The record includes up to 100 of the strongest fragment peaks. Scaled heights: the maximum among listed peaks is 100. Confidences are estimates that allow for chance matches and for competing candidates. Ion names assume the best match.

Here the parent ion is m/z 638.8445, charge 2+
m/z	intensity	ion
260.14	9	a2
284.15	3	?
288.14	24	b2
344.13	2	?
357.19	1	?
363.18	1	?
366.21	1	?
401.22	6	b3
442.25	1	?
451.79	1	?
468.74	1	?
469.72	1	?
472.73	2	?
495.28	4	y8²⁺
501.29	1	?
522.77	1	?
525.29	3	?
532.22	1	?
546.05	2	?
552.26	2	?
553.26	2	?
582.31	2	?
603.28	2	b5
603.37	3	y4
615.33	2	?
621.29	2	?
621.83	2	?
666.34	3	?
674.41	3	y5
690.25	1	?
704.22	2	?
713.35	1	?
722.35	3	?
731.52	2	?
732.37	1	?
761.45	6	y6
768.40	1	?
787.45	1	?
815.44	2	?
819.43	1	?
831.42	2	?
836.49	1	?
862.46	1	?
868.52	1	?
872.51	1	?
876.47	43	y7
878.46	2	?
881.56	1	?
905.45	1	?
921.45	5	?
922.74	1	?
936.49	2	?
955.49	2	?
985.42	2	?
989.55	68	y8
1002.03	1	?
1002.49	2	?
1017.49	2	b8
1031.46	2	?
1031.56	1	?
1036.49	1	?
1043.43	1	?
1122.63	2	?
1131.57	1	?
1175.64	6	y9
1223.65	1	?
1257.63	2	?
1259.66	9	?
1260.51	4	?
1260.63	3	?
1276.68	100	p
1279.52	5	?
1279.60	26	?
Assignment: TWLDSAK(hib)EIK 60%; alternatively TWLDSAKEIK(hib) 25%
The doubt is over which residue is modified.
From protein: Protein 4.1 (Epb41, P48193)
Observed mass: 1275.674 Da

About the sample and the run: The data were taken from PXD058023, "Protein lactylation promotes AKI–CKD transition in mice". In terms of species, the sample is from Mus musculus. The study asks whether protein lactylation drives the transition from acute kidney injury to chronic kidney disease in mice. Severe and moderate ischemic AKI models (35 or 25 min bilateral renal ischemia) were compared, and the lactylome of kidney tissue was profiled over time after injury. Sample details: material: kidney. Digestion enzyme: trypsin. Instrument used: timsTOF Pro. The software merged each recognised isotope cluster into one peak at charge 1.